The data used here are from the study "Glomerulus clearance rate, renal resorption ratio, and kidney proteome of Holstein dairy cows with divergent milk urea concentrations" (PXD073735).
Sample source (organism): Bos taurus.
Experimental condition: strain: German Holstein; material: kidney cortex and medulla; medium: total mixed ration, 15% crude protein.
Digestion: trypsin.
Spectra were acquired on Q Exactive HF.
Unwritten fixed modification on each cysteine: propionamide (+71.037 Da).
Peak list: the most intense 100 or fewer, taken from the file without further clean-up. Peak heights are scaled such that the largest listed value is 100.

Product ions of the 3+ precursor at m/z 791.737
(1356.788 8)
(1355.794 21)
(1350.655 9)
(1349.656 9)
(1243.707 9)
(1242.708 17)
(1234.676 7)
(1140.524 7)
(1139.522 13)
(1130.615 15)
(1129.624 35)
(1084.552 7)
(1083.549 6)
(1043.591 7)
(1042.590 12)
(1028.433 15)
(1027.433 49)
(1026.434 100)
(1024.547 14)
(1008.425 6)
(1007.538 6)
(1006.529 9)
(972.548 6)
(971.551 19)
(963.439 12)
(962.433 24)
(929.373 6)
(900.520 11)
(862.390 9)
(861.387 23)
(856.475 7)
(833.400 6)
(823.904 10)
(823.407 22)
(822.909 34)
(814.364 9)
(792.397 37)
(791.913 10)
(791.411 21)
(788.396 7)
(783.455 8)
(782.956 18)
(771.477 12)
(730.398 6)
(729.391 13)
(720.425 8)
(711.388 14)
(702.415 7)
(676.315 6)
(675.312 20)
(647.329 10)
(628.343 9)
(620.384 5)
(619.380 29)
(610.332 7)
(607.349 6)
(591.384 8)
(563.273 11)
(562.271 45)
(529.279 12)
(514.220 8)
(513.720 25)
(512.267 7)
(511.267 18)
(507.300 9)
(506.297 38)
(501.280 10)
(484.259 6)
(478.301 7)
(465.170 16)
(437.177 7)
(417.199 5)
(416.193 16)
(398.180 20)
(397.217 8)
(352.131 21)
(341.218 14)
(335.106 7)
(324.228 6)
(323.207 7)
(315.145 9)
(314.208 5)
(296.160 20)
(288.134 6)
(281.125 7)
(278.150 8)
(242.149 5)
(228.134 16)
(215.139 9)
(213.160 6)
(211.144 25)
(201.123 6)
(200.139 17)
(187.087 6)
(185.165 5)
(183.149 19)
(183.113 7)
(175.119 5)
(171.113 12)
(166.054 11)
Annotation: 1026.434 = y8, 1027.433 = y8 M+1, 562.271 = y4, 506.297 = internal PPTPI, 822.909 = y14^2, 619.380 = internal PPTPII, 513.720 = y8^2, 962.433 = y8-CH4SO, 823.407 = y14^2 M+1, 352.131 = y2, 296.160 = internal TPP, 675.312 = internal PDDHPL, 398.180 = b4-H2O, 511.267 = b5-H2O, 416.193 = b4, 465.170 = internal PDDH, 1028.433 = y8 M+2, 711.388 = b7-H2O, 1024.547 = b10, 729.391 = b7, 1139.522 = y9, 963.439 = y8-CH4SO M+1, 529.279 = b5, 166.054 = y1, 563.273 = y4 M+1, 823.904 = y14^2 M+2, 501.280 = a5, 1349.656 = y11, 507.300 = internal PPTPI M+1, 315.145 = b3, 628.343 = b6, 1006.529 = b10-H2O, 814.364 = y6, 1350.655 = y11 M+1, 514.220 = y8^2 M+1, 278.150 = internal TPP-H2O, 1140.524 = y9 M+1, 1234.676 = b12, 610.332 = b6-H2O, 512.267 = b5-H2O M+1, 1008.425 = y8-H2O, 676.315 = internal PDDHPL M+1, 929.373 = y7, 1007.538 = b10-H2O M+1, 324.228 = internal PII, 730.398 = b7 M+1, 288.134 = y2-CH4SO, 314.208 = internal TIV, 620.384 = internal PPTPII M+1, 417.199 = b4 M+1
Likeliest peptide: AGWTIVTPPTPIIPDDHPLWM[Oxidation] (prob. 95%)
Modifications: oxidation on M21 | Calculated mass: 2372.1875 Da | Explained intensity: 58% | Measured neutral mass: 2372.189 Da | Order taken from the database: A1-W3, P8-T10, P11-I12, D16-H17, P18-L19